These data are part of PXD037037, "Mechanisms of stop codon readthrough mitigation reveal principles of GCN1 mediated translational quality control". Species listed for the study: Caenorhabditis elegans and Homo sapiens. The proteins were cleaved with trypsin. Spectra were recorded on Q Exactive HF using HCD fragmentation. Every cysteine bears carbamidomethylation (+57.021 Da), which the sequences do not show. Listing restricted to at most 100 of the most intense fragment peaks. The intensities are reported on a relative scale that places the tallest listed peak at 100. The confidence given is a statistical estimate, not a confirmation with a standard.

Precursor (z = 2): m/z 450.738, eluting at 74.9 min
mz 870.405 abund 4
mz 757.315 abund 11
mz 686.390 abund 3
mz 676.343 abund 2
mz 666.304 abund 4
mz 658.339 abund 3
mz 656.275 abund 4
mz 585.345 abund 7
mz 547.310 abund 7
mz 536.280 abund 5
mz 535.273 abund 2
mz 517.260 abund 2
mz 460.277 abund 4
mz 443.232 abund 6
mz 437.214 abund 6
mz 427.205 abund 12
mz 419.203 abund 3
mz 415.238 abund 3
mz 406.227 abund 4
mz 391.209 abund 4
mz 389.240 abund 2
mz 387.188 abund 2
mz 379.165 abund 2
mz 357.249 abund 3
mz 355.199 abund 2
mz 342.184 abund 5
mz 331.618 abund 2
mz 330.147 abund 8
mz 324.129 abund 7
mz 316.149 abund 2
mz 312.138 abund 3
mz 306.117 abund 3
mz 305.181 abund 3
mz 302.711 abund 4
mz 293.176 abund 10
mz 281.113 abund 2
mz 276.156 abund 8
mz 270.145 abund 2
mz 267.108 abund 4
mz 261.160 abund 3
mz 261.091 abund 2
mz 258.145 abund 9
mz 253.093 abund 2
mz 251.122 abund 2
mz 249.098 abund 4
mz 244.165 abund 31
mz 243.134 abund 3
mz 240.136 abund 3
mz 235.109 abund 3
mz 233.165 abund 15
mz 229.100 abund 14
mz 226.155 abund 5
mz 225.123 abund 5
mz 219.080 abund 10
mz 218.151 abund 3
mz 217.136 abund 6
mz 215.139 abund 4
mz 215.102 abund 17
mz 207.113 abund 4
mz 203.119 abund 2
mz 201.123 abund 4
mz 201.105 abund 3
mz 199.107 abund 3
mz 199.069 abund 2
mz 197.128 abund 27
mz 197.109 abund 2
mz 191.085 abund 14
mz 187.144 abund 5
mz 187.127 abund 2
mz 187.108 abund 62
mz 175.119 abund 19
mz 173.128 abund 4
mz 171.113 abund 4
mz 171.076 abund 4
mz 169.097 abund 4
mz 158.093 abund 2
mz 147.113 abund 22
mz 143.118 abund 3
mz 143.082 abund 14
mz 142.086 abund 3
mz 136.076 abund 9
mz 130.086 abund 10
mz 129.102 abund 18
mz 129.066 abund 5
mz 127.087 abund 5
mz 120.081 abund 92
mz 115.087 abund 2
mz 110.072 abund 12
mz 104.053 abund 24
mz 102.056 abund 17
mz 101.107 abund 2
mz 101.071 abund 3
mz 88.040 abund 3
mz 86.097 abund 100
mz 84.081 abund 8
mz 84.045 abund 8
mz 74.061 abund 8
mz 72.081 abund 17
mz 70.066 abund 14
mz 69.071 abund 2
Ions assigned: Imm-L/I at 86.097; a2 at 197.128; y1 at 147.113; y1-H2O at 129.102; Imm-E at 102.056; y1-NH3 at 130.086; y2-H2O at 258.145; a1 at 84.045; Imm-K-NH3 at 84.081; y2 at 276.156; y5 at 547.310; b2 at 225.123; b2-H2O at 207.113; y4 at 460.277; y6-H2O at 658.339; Imm-Q at 101.071; y3 at 389.240; Imm-K at 101.107
Proposed sequence: (pyro)-QIESAIEK
P(correct): 0.99
Modified residues: cyclisation to pyroglutamate on the N-terminus | Explained intensity: 29% | Cleavages seen: 6 of 7 | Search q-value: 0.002 | Organism: Caenorhabditis elegans
Another precursor seems to contribute: EHGLVFMETSAK [z=3] - y2 at 218.151; b2 at 267.108; y3 at 305.181; b3 at 324.129; y4 at 406.227; b4 at 437.214; y5 at 535.273; b5 at 536.280